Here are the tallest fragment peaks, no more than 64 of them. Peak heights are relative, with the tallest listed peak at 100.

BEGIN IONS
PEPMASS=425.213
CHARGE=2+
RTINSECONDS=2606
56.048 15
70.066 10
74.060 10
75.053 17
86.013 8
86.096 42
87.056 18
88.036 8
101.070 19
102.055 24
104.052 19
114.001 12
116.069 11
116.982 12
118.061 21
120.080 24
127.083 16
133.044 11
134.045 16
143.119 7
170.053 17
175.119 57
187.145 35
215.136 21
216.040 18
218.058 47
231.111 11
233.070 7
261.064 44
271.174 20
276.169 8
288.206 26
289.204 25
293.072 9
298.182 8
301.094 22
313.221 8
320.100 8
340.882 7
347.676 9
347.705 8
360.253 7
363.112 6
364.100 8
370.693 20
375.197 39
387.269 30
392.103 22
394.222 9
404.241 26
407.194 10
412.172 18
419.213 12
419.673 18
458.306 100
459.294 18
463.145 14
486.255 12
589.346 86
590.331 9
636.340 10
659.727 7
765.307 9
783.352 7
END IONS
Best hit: [Carbamyl]-GC[Carbamidomethyl]MAVIR
Confidence: probable, 90%
Competing matches: none
Chemical formula: C33H60N12O10S2 | Theoretical neutral mass: 848.3997 Da | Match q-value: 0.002 | Taxon: Haloferax mediterranei | Stretches of unproven order: none
Ions assigned:
- imm. L/I, 86.096
- imm. M, 104.052
- imm. C(cam), 133.044
- y1, 175.119
- a2, 233.070
- b2, 261.064
- y2-17, 271.174
- y2, 288.206
- internal-C[Carbamidomethyl]MA, 363.112
- y6(2+), 375.197
- y3, 387.269
- b3, 392.103
- y4, 458.306
- b4, 463.145
- y5, 589.346

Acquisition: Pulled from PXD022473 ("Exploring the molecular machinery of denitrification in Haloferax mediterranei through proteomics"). Sample source (organism): Haloferax mediterranei ATCC 33500. Experimental condition: strain: R-4 (ATCC 33500); material: membrane fraction (detergent micelles); genotype: wild type; treatment: anaerobic with 50 mM nitrate (denitrifying); time: 6 days anaerobic incubation; medium: 20% salt water with 0.5% yeast extract; extract: Triton X-100 solubilised membrane proteins; method: reversed-phase peptide LC, positive ESI QTOF, Auto MS/MS. Proteins were subjected to digestion with trypsin. Peptides were fragmented with CID.